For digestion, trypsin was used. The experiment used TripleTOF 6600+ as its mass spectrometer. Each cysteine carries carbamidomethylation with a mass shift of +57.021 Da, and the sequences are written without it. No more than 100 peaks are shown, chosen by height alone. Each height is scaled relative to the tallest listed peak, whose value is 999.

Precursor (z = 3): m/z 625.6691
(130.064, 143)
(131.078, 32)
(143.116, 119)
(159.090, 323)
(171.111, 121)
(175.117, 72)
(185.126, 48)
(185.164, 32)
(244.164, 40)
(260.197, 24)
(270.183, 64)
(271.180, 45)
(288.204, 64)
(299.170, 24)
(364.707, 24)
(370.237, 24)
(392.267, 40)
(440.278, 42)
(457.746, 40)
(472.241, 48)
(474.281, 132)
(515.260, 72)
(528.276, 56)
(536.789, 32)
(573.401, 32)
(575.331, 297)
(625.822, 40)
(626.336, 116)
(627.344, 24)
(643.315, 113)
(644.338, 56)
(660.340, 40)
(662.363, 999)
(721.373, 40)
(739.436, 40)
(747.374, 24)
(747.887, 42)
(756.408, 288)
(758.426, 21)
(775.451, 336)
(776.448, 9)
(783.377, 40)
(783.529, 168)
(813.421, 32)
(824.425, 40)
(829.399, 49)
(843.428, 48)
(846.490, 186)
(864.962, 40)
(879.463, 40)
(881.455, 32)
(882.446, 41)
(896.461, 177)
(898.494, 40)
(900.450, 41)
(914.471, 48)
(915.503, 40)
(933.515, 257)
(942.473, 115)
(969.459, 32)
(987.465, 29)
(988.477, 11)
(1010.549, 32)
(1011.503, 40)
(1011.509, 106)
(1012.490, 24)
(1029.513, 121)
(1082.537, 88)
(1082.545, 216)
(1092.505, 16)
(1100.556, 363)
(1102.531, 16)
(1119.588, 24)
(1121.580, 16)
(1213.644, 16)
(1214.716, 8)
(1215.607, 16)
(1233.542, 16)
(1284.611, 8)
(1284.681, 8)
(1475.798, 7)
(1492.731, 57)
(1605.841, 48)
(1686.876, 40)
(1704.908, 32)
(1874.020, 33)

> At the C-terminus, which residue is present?
Arginine (R).

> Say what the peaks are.
W immonium: 159.090
y1: 175.117
y2-NH3: 271.180
y2: 288.204
y3: 474.281
b8++: 515.260
y4: 575.331
b5: 643.315
y5: 662.363
b6: 756.408
y6-NH3: 758.426
y6: 775.451
y7: 846.490
y14++: 881.455
y8-H2O: 915.503
y8: 933.515
b7: 942.473
b8-H2O: 1011.503
b8-NH3: 1012.490
b8: 1029.513
b9-H2O: 1082.545
b9: 1100.556
y9: 1119.588
b10: 1213.644

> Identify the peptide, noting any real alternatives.
LTQHYLWSALSTWLR
Probability: 0.99
Other possibilities: -

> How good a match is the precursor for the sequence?
The computed m/z is 625.6686; the error is therefore +0.8 ppm.

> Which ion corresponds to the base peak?
What appears at m/z 662.363 is y5, namely the last 5 residues (STWLR), charge 1+.